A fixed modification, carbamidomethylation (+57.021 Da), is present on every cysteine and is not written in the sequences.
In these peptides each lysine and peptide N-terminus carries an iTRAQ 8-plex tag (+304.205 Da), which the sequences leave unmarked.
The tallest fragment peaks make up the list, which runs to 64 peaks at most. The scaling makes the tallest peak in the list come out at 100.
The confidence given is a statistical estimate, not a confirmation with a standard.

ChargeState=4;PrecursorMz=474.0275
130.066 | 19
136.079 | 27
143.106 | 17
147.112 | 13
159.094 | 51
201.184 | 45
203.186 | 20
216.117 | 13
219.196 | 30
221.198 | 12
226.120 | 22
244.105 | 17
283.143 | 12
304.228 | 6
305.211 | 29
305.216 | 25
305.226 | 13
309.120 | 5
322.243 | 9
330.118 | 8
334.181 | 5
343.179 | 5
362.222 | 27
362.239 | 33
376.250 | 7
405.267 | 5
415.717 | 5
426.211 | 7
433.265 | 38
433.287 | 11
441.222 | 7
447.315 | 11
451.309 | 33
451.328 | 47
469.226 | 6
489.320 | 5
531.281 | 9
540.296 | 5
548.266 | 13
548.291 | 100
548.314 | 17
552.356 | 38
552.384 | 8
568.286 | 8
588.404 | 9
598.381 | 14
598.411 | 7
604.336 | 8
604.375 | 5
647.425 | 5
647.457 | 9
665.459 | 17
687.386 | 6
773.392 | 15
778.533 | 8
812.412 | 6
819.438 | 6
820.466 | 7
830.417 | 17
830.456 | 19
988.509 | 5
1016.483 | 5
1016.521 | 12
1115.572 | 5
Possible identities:
#1 QDPQGWVILTK [very high, 99%]
Precursor error: -9.1 ppm | Intensity explained: 38% | Bonds covered: 9 of 10 | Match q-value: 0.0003 | Residues the ladder does not order: P3-Q4
Labelled peaks: 451.309 (y1 +K) | 552.356 (y2 +T) | 665.459 (y3 +L) | 778.533 (y4 +I) | 433.265 (b1 +Q) | 548.291 (b2 +D) | 773.392 (b4 +PQ) | 830.417 (b5 +G) | 1016.521 (b6 +W) | 1115.572 (b7 +V) | 647.425 (y3-H2O) | 531.281 (b2-NH3) | 812.412 (b5-H2O) | 405.267 (a1) | 159.094 (Imm-W) | 305.211 (intact tag)

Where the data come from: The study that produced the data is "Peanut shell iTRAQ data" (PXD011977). The sample was taken from Arachis hypogaea. Experimental condition: run type: fraction series; material: shell; extract: high-pH reversed-phase peptide fraction; itraq channels: mixed treatment conditions. Digestion enzyme: trypsin. Data acquired on TripleTOF 5600.